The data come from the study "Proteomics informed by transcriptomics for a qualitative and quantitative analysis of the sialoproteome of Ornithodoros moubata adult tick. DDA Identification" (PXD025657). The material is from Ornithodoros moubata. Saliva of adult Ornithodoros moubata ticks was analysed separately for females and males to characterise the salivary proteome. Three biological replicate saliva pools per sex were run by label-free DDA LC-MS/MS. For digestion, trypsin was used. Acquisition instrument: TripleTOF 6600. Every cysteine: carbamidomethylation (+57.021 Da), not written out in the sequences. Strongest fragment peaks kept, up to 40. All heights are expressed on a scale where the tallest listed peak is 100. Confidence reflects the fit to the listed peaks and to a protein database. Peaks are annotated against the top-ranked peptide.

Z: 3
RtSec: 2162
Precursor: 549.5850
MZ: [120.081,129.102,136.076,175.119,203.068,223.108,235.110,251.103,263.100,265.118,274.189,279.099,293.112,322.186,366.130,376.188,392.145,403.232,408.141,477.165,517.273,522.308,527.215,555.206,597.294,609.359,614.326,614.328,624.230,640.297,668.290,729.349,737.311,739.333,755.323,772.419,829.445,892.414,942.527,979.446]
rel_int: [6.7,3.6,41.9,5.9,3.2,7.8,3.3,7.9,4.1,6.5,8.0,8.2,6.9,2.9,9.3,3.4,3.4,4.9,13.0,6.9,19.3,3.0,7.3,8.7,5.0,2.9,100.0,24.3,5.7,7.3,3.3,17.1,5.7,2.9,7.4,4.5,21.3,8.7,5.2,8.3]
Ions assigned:
120.081	Imm-F
136.076	Imm-Y
175.119	y1
223.108	internal SY-CO
251.103	internal SY
263.100	internal DF
265.118	a2
274.189	y2
279.099	internal YD
293.112	b2
366.130	internal SYD
376.188	internal DFL
392.145	internal EDF
403.232	y3
408.141	b3
517.273	y4
527.215	a4
555.206	b4
597.294	y5-NH3
614.326	y5
640.297	a5
668.290	b5
729.349	y6
737.311	b6-H2O
755.323	b6
892.414	y7
979.446	y8
Best hit: YEDFLSYDPNEVR 99%
Matched intensity: 79%
Backbone bonds with an ion: 11 of 12
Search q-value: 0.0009
From protein: Troponin T (A0A1Z5L707)
Neutral mass: 1645.733 Da